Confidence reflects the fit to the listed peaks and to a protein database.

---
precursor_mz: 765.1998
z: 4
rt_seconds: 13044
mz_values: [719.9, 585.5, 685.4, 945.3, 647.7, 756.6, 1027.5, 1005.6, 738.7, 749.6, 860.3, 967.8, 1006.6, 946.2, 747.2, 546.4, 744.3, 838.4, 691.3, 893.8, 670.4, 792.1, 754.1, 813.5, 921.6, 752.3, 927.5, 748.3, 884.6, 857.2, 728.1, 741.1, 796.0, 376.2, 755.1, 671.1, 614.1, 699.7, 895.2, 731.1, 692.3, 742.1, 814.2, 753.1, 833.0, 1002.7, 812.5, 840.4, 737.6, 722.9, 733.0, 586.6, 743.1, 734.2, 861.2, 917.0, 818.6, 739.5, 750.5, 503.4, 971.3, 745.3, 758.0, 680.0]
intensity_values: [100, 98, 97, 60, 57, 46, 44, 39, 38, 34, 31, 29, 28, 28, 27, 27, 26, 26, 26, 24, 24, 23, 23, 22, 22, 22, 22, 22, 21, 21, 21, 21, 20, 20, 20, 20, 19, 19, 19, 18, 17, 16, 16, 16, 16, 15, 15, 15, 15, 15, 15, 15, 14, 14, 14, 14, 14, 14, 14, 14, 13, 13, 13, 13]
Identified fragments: 376.2 y1 +K[TMT6plex] | 546.4 y3 +GL | 1005.6 y7 | 738.7 y9++ +K[TMT6plex]I | 796.0 y10++ +D | 860.3 y11++ +Q | 945.3 y13++ +GI | 1002.7 y14++ +D | 585.5 b8++ | 614.1 b9++ +G | 670.4 b10++ +I | 792.1 b12++ +QD | 647.7 b13+++ +K[TMT6plex] | 1027.5 b14++ +I | 685.4 b14+++ | 1006.6 y7 M+1
Candidate: [TMT6plex]-IRAEELLDGIQDK[TMT6plex]IPSFQGLK[TMT6plex] (prob. 99%)
Formula: C130[13C]12H236N31[15N]3O39
Monoisotopic mass: 3056.7843 Da
Mass error: -4.6 ppm
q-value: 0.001
Observed mass: 3056.770 Da
Residues whose order the peaks leave open: I1-L7, P15-Q18, G19-L20

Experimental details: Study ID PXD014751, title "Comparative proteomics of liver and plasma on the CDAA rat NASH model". Derived from Rattus norvegicus. Sample conditions: strain: Han Wistar (RjHan:WI); time: 12 weeks on diet; diet: CDAA and CSAA animals mixed in one TMT plex. The protease here was trypsin. Fragmentation: CID; instrument: Orbitrap Fusion Lumos. Expect fragment mass errors of up to 0.5 m/z.